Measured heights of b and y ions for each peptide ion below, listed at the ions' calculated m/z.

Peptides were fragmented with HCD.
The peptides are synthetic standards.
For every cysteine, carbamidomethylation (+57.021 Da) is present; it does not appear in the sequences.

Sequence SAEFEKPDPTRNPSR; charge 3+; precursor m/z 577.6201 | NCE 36
159.076: 21 [b2]
175.119: 10 [y1]
288.119: 12 [b3]
359.204: 5 [y3]
414.228: 100 [y7^2]
471.741: 3 [y8^2]
473.247: 2 [y4]
520.268: 28 [y9^2]
564.230: 2 [b5]
584.315: 19 [y10^2]
648.836: 21 [y11^2]
722.371: 24 [y12^2]
786.892: 13 [y13^2]
827.448: 9 [y7]
904.405: 3 [b8]

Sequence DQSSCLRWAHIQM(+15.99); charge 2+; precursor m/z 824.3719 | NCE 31
166.053: 12 [y1]
244.093: 24 [b2]
294.112: 56 [y2]
331.125: 5 [b3]
407.196: 20 [y3]
517.230: 2 [b8^2]
544.255: 34 [y4]
552.748: 2 [b9^2]
615.292: 9 [y5]
621.278: 100 [b10^2]
677.820: 42 [b11^2]
702.829: 10 [y11^2]
741.849: 68 [b12^2]
766.858: 12 [y12^2]
801.371: 10 [y6]
847.373: 15 [b7]
957.472: 5 [y7]
1033.452: 9 [b8]
1070.556: 2 [y8]
1104.489: 55 [b9]
1230.587: 2 [y9]
1241.548: 46 [b10]
1354.632: 39 [b11]

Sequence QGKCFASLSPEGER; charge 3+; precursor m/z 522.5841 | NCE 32
175.119: 9 [y1]
181.095: 1 [y3^2]
186.087: 1 [b2]
294.143: 53 [y5^2]
304.162: 1 [y2]
311.144: 1 [b5^2]
314.182: 1 [b3]
337.659: 11 [y6^2]
346.663: 1 [b6^2]
361.183: 21 [y3]
390.179: 3 [b7^2]
437.717: 2 [y8^2]
446.721: 1 [b8^2]
474.213: 1 [b4]
490.226: 20 [y4]
587.278: 100 [y5]
603.285: 1 [b11^2]
621.281: 2 [b5]
674.310: 59 [y6]
692.318: 3 [b6]
719.343: 1 [y13^2]
779.350: 6 [b7]
787.394: 11 [y7]
874.427: 15 [y8]
892.435: 1 [b8]
945.464: 3 [y9]
979.467: 1 [b9]
1092.532: 1 [y10]

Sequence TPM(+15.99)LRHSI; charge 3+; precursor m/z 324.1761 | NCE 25
110.071: 4 [imm. H]
132.102: 6 [y1]
219.134: 9 [y2]
356.193: 5 [y3]
386.710: 9 [y6^2]
435.237: 100 [y7^2]
512.294: 6 [y4]
625.378: 15 [y5]
772.413: 11 [y6]